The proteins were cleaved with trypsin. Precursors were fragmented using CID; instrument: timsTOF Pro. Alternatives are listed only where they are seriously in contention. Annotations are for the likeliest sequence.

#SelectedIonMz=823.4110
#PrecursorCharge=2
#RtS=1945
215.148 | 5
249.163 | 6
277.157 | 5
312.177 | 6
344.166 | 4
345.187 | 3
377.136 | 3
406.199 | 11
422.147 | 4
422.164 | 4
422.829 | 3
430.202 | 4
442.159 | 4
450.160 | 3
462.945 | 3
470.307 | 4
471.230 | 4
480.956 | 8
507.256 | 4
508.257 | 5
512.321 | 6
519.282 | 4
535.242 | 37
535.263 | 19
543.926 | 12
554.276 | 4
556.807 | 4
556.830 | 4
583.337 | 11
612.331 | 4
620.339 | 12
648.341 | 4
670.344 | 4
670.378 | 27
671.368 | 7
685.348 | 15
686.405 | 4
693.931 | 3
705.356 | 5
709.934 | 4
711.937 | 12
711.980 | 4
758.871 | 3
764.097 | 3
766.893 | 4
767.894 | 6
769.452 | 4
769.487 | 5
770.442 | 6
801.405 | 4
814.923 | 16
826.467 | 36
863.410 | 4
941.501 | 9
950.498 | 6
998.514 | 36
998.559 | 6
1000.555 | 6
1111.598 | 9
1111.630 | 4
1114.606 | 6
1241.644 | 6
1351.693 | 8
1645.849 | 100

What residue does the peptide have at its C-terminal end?
It is arginine (R).

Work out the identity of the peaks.
249.163 = a2; 277.157 = b2; 312.177 = y2; 406.199 = b3; 422.164 = internal-YEE; 535.242 = b4; 583.337 = y5; 620.339 = a5; 648.341 = b5; 670.378 = y6; 685.348 = y13^2; 705.356 = b6; 766.893 = y14^2; 769.452 = y7; 814.923 = parent-NH3^2; 826.467 = y8; 941.501 = y9; 998.514 = y10; 1111.598 = y11; 1351.693 = y13-H2O

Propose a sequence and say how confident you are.
LYEEIGDGVSATVHR
Reliability: confident, 99%